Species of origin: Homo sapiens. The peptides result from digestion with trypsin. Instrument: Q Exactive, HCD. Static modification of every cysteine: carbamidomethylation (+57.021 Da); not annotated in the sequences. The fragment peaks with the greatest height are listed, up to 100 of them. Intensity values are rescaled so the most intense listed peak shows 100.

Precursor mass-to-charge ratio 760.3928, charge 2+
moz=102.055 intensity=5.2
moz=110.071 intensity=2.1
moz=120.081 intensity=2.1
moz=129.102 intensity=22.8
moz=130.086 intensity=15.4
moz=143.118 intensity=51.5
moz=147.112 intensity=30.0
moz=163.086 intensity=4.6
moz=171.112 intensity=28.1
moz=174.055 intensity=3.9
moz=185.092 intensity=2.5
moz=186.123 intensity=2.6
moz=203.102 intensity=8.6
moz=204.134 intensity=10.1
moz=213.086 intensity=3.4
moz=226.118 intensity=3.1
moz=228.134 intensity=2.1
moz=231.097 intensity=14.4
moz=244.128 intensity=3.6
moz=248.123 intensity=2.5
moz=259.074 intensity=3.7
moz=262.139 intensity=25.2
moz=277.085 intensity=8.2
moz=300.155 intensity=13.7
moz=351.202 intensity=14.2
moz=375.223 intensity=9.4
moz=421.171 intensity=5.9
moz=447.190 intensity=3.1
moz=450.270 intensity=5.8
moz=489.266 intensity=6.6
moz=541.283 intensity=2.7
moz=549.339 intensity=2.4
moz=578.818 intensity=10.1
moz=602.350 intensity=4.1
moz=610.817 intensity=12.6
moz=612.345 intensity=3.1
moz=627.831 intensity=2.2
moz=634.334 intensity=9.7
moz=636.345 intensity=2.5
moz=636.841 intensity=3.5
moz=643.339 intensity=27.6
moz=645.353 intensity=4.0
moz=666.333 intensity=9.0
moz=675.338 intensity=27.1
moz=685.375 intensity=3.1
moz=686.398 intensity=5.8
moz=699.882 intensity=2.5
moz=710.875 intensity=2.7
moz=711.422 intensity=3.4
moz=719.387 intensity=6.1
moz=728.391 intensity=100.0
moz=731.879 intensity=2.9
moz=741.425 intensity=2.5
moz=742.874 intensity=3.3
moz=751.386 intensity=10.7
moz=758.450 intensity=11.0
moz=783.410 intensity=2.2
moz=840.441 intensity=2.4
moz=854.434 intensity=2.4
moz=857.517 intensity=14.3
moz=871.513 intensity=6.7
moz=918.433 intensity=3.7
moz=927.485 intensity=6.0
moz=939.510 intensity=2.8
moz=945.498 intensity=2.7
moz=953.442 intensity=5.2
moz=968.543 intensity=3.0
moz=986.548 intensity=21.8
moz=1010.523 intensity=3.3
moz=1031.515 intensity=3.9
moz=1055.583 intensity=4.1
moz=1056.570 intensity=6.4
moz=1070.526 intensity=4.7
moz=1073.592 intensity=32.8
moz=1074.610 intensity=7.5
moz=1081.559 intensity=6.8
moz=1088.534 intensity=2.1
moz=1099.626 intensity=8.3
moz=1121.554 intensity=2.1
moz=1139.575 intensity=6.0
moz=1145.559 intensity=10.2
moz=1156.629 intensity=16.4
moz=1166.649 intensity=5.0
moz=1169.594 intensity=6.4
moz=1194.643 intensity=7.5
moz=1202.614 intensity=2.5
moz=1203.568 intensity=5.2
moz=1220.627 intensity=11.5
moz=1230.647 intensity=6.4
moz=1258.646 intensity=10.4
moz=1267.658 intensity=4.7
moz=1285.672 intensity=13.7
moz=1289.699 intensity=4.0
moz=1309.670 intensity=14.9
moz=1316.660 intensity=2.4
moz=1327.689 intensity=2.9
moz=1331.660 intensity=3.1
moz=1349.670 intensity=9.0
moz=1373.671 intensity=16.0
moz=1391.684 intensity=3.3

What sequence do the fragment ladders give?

A precursor at m/z 760.3928 with charge 2+ means a neutral mass of 1518.771 Da.

y series | from C-terminus | start H2O + H+ (19.018):
y1 147.112: +128.094 = K
y2 262.139: +115.027 = D
y3 375.223: +113.084 = L/I
y4 489.266: +114.043 = N
y5 602.350: +113.084 = L/I
y6 758.450: +156.100 = R
y7 857.517: +99.067 = V
y9 1073.592: +216.075 = a gap that fits D + T, or E + S (order open)
y10 1220.627: +147.035 = M(+15.99)
y11 1349.670: +129.043 = E
Delta (MH+ - last y): 170.11 = a gap that fits A + V, or G + L/I (order open)

b ions read from the N-terminal end; the starting point is a proton (1.007):
b2 171.112: +170.105 = a gap that fits A + V, or G + L/I (order open)
b3 300.155: +129.043 = E
b4 447.190: +147.035 = M(+15.99)
b(n) 918.433: +471.243 = residues left unassigned
b(n) 1031.515: +113.082 = L/I
b(n) 1145.559: +114.044 = N
b(n) 1258.646: +113.087 = L/I
b(n) 1373.671: +115.025 = D
Step from the final b ion to the whole peptide (MH+ - H2O): 128.10 = K

Partial sequence: <170.105>EM[Oxidation]<216.075>VRLNLDK. I and L are not distinguished.

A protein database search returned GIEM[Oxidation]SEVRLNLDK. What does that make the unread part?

GI weighs 170.106, for the gap of 170.105.
SE weighs 216.075, for the gap of 216.075.
Total: 1518.771 Da calculated, 1518.771 Da from the precursor.

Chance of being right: 0.99
Interpreted peaks: 102.055 immonium E, 129.102 y1-H2O, 130.086 y1-NH3, 143.118 a2, 147.112 y1, 171.112 b2, 228.134 internal LN, 244.128 y2-H2O, 259.074 internal EM[Oxidation]-H2O, 262.139 y2, 277.085 internal EM[Oxidation], 300.155 b3, 375.223 y3, 447.190 b4, 489.266 y4, 578.818 y10-CH4SO^2, 602.350 y5, 610.817 y10^2, 643.339 y11-CH4SO^2, 666.333 y11-H2O^2, 675.338 y11^2, 699.882 y12-CH4SO^2, 728.391 precursor-CH4SO^2, 731.879 y12^2, 741.425 y6-NH3, 751.386 precursor-H2O^2, 758.450 y6, 854.434 b8-CH4SO, 857.517 y7, 918.433 b8, 968.543 y8-H2O, 1031.515 b9, 1055.583 y9-H2O, 1056.570 y9-NH3, 1073.592 y9, 1081.559 b10-CH4SO, 1145.559 b10, 1156.629 y10-CH4SO, 1194.643 b11-CH4SO, 1202.614 y10-H2O, 1220.627 y10, 1230.647 a11, 1258.646 b11, 1285.672 y11-CH4SO, 1309.670 b12-CH4SO, 1331.660 y11-H2O, 1349.670 y11, 1373.671 b12